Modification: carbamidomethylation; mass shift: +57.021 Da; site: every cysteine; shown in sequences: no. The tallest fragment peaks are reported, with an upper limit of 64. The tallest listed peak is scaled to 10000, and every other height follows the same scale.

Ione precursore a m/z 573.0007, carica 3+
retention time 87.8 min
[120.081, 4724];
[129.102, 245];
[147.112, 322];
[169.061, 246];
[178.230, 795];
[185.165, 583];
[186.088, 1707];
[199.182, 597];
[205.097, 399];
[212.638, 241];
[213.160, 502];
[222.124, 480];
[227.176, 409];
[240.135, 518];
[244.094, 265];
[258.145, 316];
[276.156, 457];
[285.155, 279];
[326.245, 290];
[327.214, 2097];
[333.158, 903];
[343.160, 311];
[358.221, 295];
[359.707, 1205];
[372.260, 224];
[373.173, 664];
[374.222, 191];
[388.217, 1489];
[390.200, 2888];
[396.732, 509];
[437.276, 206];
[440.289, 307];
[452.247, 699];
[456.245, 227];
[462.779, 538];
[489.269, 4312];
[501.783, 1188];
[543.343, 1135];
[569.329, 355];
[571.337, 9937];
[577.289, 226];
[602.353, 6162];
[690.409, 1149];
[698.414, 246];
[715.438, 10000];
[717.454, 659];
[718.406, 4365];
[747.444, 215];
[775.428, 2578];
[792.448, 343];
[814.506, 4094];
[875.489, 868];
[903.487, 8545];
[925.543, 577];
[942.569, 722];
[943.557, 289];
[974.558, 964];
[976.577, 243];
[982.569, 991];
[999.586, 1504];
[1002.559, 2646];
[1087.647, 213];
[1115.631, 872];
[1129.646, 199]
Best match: RGLPFFGQVLLVNEK (secure)
Mods: none; Elemental formula: C81H129N21O20; Calculated monoisotopic mass: 1715.9723 Da; Precursor error: +4.7 ppm; Matched intensity: 94%; Cleavages seen: 12 of 14; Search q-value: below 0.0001
Peaks accounted for: immonium F 120.081 | y1-H2O 129.102 | y1 147.112 | internal VL-CO 185.165 | internal GQ 186.088 | internal LL-CO 199.182 | internal FG 205.097 | b4^2 212.638 | internal VL 213.160 | internal LL 227.176 | internal NE 244.094 | y2-H2O 258.145 | y2 276.156 | internal GQV 285.155 | internal VLL 326.245 | b3 327.214 | internal FGQ 333.158 | internal VNE 343.160 | y6^2 358.221 | b6^2 359.707 | y3-NH3 373.173 | b7^2 388.217 | y3 390.200 | internal LLVN 440.289 | b8^2 452.247 | internal LVNE 456.245 | y8-H2O^2 462.779 | y4 489.269 | b9^2 501.783 | a5 543.343 | b5 571.337 | y5 602.353 | a6 690.409 | y6-NH3 698.414 | y6 715.438 | b6 718.406 | b7 775.428 | y7 814.506 | a8 875.489 | b8 903.487 | y8-NH3 925.543 | y8 942.569 | a9 974.558 | y9-NH3 982.569 | y9 999.586 | b9 1002.559 | a10 1087.647 | b10 1115.631

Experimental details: Proteolysis was carried out with trypsin. Mass spectrometer: Orbitrap Fusion Lumos. Fragmentation method: HCD.